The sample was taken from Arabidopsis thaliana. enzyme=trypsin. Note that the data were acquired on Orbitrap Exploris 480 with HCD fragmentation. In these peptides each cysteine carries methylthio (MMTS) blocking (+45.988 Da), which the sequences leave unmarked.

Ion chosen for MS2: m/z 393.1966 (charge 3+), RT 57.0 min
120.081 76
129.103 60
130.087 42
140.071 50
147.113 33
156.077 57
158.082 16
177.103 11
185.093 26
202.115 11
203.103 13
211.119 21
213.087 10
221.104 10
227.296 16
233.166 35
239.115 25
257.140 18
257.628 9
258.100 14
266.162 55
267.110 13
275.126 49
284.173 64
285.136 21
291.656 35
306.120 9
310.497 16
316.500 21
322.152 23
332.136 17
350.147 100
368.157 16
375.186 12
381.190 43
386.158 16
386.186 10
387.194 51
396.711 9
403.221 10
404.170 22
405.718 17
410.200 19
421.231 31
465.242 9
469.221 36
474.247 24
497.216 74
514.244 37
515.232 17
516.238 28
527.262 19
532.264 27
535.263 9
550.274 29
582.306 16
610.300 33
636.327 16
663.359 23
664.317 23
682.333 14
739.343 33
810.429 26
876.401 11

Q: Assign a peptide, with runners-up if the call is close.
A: ETHFIEHHK 0.99

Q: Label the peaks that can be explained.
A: [(120.081, "imm(F)"), (129.103, "y1-H2O"), (130.087, "y1-NH3"), (147.113, "y1"), (203.103, "a2"), (211.119, "y3(2+)"), (213.087, "b2-H2O"), (221.104, "internal TH-H2O"), (239.115, "internal TH"), (257.140, "internal HF-CO"), (266.162, "y2-H2O"), (267.110, "internal EH"), (275.126, "internal HH"), (284.173, "y2"), (285.136, "internal HF"), (316.500, "y7(3+)"), (350.147, "b3-H2O"), (368.157, "b3"), (386.158, "internal EHH-H2O"), (386.186, "internal THF"), (387.194, "precursor-H2O(3+)"), (396.711, "y6-H2O(2+)"), (403.221, "y3-H2O"), (404.170, "internal EHH"), (405.718, "y6(2+)"), (421.231, "y3"), (465.242, "y7-H2O(2+)"), (474.247, "y7(2+)"), (497.216, "b4-H2O"), (516.238, "b8(2+)"), (527.262, "internal HFIE"), (532.264, "y4-H2O"), (550.274, "y4"), (610.300, "b5-H2O"), (663.359, "y5"), (739.343, "b6-H2O"), (810.429, "y6"), (876.401, "b7-H2O")]